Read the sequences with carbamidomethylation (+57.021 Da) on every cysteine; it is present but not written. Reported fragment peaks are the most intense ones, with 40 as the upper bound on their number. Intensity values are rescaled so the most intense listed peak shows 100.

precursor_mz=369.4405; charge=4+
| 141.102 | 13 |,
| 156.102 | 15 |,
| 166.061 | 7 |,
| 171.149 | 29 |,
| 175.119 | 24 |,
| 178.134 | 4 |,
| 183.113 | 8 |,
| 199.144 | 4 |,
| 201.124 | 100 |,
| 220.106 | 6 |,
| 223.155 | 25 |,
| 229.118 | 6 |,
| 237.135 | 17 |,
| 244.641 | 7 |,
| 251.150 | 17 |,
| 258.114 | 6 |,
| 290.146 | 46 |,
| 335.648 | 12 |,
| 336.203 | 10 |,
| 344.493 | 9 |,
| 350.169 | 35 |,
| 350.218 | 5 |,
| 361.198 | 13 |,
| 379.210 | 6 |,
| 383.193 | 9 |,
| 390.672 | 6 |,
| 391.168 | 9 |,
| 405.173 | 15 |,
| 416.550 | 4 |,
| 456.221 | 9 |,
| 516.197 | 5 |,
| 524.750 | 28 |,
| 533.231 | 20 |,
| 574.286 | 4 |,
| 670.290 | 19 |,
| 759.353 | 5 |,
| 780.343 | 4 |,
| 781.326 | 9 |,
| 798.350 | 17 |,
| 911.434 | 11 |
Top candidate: DIVVHIQHQDDR
Match confidence: 99%
Not ruled out: nothing close
Calculated monoisotopic mass: 1473.7324 Da
Share of listed intensity explained: 84%
Cleavages seen: 10 of 11
Neutral mass: 1473.733 Da
Stretches of unproven order: D1-I2
Assignments: 201.124 a2, 290.146 y2, 350.169 y8 3+, 171.149 internal VV-CO, 524.750 y8 2+, 223.155 internal HI-CO, 175.119 y1, 533.231 y4, 670.290 y5, 251.150 internal HI, 798.350 y6, 237.135 internal VH, 405.173 y3, 335.648 y5 2+, 911.434 y7, 336.203 internal VVH, 456.221 y7 2+, 391.168 y6-NH3 2+, 781.326 y6-NH3, 383.193 y9 3+, 229.118 b2, 390.672 y6-H2O 2+, 379.210 internal HIQ, 258.114 y4-H2O 2+, 350.218 internal VHI, 574.286 y9 2+, 780.343 y6-H2O, 199.144 internal VV

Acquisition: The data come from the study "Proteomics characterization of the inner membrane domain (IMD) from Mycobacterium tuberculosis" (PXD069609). Taxon: Mycobacterium tuberculosis TBR27. Sample conditions: material: inner membrane domain fraction; medium: Middlebrook 7H9 with OADC. The enzyme used for digestion was trypsin. For these measurements the instrument was Q Exactive.